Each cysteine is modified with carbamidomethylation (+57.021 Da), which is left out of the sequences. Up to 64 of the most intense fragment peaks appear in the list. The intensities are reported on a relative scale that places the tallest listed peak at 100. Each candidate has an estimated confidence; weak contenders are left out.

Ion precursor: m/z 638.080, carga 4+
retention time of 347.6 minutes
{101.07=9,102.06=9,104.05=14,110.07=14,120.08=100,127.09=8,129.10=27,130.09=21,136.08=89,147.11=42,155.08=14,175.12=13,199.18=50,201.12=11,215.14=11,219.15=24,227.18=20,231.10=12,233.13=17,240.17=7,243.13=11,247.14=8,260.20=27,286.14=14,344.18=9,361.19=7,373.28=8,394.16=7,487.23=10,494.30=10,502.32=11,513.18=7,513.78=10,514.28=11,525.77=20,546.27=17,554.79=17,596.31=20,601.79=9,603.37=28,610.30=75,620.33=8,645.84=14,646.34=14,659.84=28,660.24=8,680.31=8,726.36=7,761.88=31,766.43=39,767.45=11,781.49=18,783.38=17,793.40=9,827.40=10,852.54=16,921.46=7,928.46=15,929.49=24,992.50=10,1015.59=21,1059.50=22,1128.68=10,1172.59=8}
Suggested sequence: FVNLTHHNQQVFGPYYTEILK isolated at M+1 (high)
Modifications: none
Molecular formula: C120H174N30O32
Calculated mass: 2547.2910 Da
Intensity explained: 67%
Cleavages seen: 13 of 20
Organism: Homo sapiens
Order not shown by the fragments: F1-V2, L4-Q9, F12-G13
Peak assignments: imm(F) = 120.08, imm(Y) = 136.08, b10^2+ = 610.30, int. IL-CO = 199.18, y1 = 147.11, y6 = 766.43, b13^2+ = 761.88, b11^2+ = 659.84, y5 = 603.37, y2 = 260.20, y1-H2O = 129.10, a2 = 219.15, y7 = 929.49, y1-NH3 = 130.09, int. IL = 227.18, b9^2+ = 546.27, int. GP = 155.08, imm(H) = 110.07, int. TE = 231.10, int. EI = 243.13, int. LT = 215.14, y8^2+ M+1 = 514.28, y4 = 502.32, y8^2+ = 513.78, int. TEI = 344.18, imm(E) = 102.06, b10-NH3^2+ = 601.79, imm(Q) = 101.07, int. GP-CO = 127.09, y3 = 373.28, b2 = 247.14, int. YTE = 394.16, b3 = 361.19

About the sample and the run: Organism of origin: Homo sapiens. The sample: material: ejaculated spermatozoa. Proteolytic enzyme: trypsin. Fragmentation technique: HCD.